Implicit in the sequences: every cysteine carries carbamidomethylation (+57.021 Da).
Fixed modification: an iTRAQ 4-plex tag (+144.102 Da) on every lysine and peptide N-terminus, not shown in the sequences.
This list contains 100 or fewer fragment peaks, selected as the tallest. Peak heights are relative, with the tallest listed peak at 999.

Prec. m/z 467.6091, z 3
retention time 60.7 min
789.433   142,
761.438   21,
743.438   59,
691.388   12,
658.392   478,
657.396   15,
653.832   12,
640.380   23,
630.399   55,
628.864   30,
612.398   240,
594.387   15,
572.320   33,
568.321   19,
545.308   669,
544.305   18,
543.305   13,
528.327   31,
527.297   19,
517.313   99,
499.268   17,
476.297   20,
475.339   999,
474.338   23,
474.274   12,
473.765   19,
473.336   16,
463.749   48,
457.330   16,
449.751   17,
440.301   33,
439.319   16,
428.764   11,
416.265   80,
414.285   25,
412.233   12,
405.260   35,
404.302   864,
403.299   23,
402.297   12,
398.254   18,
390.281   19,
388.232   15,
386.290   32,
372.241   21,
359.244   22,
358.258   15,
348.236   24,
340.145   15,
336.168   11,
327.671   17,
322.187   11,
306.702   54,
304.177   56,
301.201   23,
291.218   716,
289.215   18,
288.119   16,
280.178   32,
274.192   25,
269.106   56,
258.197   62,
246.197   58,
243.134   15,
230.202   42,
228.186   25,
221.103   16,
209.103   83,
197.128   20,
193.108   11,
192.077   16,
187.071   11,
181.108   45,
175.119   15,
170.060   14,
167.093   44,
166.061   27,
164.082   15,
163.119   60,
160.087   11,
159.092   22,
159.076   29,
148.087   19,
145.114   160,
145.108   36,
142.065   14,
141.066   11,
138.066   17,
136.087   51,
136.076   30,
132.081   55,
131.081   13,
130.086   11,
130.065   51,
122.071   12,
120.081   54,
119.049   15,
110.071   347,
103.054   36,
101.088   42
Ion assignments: 291.218 y1; 404.302 y2; 475.339 y3; 612.398 y4; 306.702 y4++; 743.438 y5; 428.764 y6++; 572.320 y9++; 258.197 b1; 359.244 b2; 416.265 b3; 545.308 b4; 658.392 b5; 789.433 b6; 463.749 b7++; 499.268 b8++; 274.192 y1-NH3; 386.290 y2-H2O; 457.330 y3-H2O; 594.387 y4-H2O; 398.254 b3-H2O; 527.297 b4-H2O; 640.380 b5-H2O; 230.202 a1; 517.313 a4; 630.399 a5; 761.438 a6; 131.081 TG-CO internal; 141.066 TG-H2O internal; 159.076 TG internal; 181.108 HA-CO internal; 187.071 GE internal; 209.103 HA internal; 243.134 EI internal; 269.106 MH internal; 288.119 TGE internal; 322.187 HAL internal; 340.145 MHA internal; 110.071 H immonium
ID: ITGEIMHALK
Probability correct: 99%
Chemical formula: C57[13C]6H109N15[15N]2O16S
Calculated mass: 1399.8101 Da
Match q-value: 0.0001
Observed mass: 1399.805 Da

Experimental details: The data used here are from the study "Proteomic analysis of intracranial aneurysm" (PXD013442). organism=Homo sapiens. The sample: material: brain vessel tissue; groups in itraq mix: control and three intracranial aneurysm subgroups (pooled). Protein digestion was performed with trypsin. Precursors were fragmented using HCD; instrument: LTQ Orbitrap.